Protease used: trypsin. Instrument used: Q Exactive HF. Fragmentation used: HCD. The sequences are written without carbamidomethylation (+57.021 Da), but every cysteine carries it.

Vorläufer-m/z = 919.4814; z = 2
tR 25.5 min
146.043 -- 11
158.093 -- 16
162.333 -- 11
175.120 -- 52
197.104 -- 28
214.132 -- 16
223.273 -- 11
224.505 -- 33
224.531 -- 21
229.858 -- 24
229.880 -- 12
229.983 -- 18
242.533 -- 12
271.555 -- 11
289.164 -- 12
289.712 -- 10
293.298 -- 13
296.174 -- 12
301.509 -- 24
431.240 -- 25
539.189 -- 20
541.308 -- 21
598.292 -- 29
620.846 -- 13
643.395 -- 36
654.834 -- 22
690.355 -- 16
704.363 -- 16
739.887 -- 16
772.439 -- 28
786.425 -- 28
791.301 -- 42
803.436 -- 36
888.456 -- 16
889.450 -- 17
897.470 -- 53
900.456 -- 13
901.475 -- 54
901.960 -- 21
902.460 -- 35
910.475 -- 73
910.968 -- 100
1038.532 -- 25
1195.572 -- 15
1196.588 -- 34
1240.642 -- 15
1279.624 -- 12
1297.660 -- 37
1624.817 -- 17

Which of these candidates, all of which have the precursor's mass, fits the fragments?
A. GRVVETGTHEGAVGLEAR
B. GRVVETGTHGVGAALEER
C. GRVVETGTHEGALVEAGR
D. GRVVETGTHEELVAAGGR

Answer: D, GRVVETGTHEELVAAGGR. b and y ions matched: 9 for A, 8 for B, 9 for C and 17 for D.

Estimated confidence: very high
Identified fragments:
* 158.093 = y1-NH3
* 175.120 = y1
* 197.104 = b2-NH3
* 214.132 = b2
* 289.164 = y3
* 296.174 = b3-NH3
* 431.240 = y5
* 541.308 = b5
* 598.292 = b11^2+
* 643.395 = y7
* 654.834 = b12^2+
* 704.363 = b13^2+
* 739.887 = b14^2+
* 772.439 = y8
* 901.475 = y9
* 910.475 = precursor-H2O^2+
* 910.968 = precursor-NH3^2+
* 1038.532 = y10
* 1195.572 = b11
* 1196.588 = y12
* 1279.624 = y13-H2O
* 1297.660 = y13
* 1624.817 = y16